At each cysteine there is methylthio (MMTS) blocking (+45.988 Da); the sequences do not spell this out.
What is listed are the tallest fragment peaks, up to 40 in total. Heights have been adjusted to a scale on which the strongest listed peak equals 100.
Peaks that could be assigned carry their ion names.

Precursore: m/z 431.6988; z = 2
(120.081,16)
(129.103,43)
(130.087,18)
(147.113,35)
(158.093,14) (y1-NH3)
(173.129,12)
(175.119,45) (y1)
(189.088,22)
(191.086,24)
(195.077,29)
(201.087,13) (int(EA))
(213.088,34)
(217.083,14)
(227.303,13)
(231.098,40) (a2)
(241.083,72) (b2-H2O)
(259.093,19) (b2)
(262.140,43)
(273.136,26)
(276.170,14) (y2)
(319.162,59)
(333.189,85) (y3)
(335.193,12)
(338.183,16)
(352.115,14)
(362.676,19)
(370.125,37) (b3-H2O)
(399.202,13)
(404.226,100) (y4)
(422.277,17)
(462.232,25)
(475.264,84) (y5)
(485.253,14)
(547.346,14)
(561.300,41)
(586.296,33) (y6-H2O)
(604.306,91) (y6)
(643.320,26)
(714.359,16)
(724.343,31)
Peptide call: EEEAAGTR
How sure: 0.99
PTMs: none; Elemental formula: C33H55N11O16; Error: +0.3 ppm; Observed mass: 861.383 Da; Cleavage: one end was not made by the enzyme

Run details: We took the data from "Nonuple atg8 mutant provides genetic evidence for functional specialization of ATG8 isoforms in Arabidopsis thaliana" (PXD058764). Sample source (organism): Arabidopsis thaliana. Cleavage enzyme: trypsin. Instrument: Orbitrap Exploris 480 (fragmentation by HCD).